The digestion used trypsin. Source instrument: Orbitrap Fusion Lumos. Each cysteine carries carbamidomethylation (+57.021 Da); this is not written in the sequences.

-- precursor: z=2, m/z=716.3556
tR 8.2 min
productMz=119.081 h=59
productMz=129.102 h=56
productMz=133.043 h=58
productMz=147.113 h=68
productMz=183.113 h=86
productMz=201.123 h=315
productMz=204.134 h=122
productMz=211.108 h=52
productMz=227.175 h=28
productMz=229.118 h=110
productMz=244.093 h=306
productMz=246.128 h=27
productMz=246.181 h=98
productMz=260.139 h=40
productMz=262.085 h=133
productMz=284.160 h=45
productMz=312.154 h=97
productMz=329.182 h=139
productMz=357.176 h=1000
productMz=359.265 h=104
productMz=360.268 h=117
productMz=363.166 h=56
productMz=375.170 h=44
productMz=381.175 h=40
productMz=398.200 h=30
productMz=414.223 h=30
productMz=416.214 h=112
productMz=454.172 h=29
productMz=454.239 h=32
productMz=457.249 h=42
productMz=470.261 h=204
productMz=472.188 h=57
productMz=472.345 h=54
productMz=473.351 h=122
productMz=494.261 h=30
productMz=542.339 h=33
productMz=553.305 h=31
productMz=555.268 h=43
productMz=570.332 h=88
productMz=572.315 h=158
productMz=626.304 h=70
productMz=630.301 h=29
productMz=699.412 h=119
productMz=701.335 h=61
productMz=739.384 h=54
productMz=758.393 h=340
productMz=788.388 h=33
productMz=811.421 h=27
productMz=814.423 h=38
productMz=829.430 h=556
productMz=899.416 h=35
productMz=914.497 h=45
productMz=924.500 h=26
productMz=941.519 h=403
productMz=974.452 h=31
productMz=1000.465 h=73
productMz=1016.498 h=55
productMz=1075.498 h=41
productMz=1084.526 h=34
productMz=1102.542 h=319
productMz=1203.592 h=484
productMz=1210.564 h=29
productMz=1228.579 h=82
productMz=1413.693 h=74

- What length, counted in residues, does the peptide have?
  12 residues in total.

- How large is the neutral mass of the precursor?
  Taking the proton mass 1.00728 off the m/z and then multiplying by 2 gives 1430.697 Da.

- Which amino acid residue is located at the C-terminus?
  The residue is lysine (K).

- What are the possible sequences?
  EVTCLAWRPDGK
Conf.: 99%

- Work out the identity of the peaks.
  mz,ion
129.102,y1-H2O
133.043,immonium C(cam)
147.113,y1
201.123,a2
204.134,y2
211.108,b2-H2O
229.118,b2
262.085,int. TC
312.154,b3-H2O
375.170,int. TCL
398.200,y4-H2O
414.223,int. AWR
416.214,y4
472.188,b4-H2O
555.268,int. WRPD
572.315,y5
758.393,y6
811.421,y7-H2O
829.430,y7
924.500,y8-H2O
1016.498,b8
1084.526,y9-H2O
1102.542,y9
1203.592,y10
1210.564,b10-H2O
1228.579,b10

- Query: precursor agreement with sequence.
  The calculated value is m/z 716.3561, and the resulting error is -0.7 ppm.

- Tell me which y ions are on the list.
  y1, y2, y4, y5, y6, y7, y9 and y10.

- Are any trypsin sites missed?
  No.